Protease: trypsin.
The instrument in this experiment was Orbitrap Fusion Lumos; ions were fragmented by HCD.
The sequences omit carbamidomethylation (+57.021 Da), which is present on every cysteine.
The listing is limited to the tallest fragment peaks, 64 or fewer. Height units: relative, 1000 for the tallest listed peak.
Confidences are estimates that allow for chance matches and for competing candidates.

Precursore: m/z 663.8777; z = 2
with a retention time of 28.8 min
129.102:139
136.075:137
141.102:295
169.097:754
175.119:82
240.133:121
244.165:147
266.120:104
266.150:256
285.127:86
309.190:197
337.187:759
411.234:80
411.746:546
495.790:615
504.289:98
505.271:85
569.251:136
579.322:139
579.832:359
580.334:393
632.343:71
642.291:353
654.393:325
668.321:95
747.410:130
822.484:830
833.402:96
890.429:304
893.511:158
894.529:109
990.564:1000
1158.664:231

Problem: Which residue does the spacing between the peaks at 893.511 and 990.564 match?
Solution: Gap: 97.053 | Match: proline (P) | Residue mass: 97.053

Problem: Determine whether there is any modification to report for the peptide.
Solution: Yes, this peptide has a diglycine remnant of ubiquitin on K11.

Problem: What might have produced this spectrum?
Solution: PAPAPAPAPAK[+114.0429]PK 99%

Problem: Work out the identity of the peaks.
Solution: y1-H2O 129.102, a2 141.102, b2 169.097, int(APA) 240.133, y2 244.165, b3 266.150, a4 309.190, b4 337.187, int(PAK[+114.0429]) 411.234, y7 2+ 411.746, y9 2+ 495.790, b6 505.271, int(PAPAK[+114.0429]) 579.322, y11 2+ 579.832, y11 2+ 13C 580.334, y5 654.393, y7 822.484, y8 893.511, y9 990.564, y11 1158.664

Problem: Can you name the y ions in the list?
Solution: y2, y5, y7, y8, y9 and y11.

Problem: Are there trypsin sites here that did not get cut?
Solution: No missed cleavages.

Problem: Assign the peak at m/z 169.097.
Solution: What appears at m/z 169.097 is b2, namely the first 2 residues (PA), charge 1+.